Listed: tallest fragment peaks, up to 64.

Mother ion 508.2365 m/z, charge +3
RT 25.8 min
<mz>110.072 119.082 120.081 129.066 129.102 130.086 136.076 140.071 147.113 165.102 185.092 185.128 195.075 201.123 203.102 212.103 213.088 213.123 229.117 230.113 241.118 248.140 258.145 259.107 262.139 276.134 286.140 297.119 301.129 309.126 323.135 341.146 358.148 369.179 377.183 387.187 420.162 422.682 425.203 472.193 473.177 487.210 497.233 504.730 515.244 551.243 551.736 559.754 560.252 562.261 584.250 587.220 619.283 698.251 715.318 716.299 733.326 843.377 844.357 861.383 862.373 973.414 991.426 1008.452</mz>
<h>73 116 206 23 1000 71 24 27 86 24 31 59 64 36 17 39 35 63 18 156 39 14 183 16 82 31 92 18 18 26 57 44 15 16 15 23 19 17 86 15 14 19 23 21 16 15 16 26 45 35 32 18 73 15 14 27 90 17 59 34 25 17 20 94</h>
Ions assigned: 110.072 [imm(H)], 120.081 [imm(F)], 129.102 [a1], 130.086 [y1-NH3], 136.076 [imm(Y)], 147.113 [y1], 212.103 [TQ-H2O internal], 230.113 [TQ internal], 248.140 [QF-CO internal], 258.145 [a2], 262.139 [y2], 276.134 [QF internal], 286.140 [b2], 301.129 [HY internal], 358.148 [GHY internal], 369.179 [b3-H2O], 377.183 [TQF internal], 387.187 [b3], 422.682 [y7-NH3 2+], 425.203 [y3], 472.193 [NGHY internal], 473.177 [GHYD internal], 497.233 [b4-H2O], 504.730 [y8 2+], 515.244 [b4], 559.754 [y9-H2O 2+], 562.261 [y4], 619.283 [y5], 715.318 [y6-H2O], 716.299 [y6-NH3], 733.326 [y6], 843.377 [y7-H2O], 844.357 [y7-NH3], 861.383 [y7], 991.426 [y8-NH3], 1008.452 [y8]
Hits: {"[Carbamidomethyl]-VETQFQNGHYDK": "65%", "VE[Carbamidomethyl]TQFQNGHYDK": "10%", "other": "25%"}
The doubt is over which residue is modified.

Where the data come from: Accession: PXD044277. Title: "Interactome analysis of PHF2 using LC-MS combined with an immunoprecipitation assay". Species: Homo sapiens. The study seeks proteins that interact with the histone demethylase PHF2 in liver cancer cells. HepG2 cells expressing Flag/SBP-tagged PHF2 were lysed, and PHF2 complexes were pulled down with either anti-Flag or streptavidin affinity beads, then identified by LC-MS/MS. Recorded for this sample: strain: HepG2; material: cells; genotype: overexpression of Flag/SBP-tagged PHF2; extract: streptavidin affinity pull-down; treatment: bait: Flag/SBP-PHF2. Proteins were digested with trypsin. Acquisition: HCD on Q Exactive.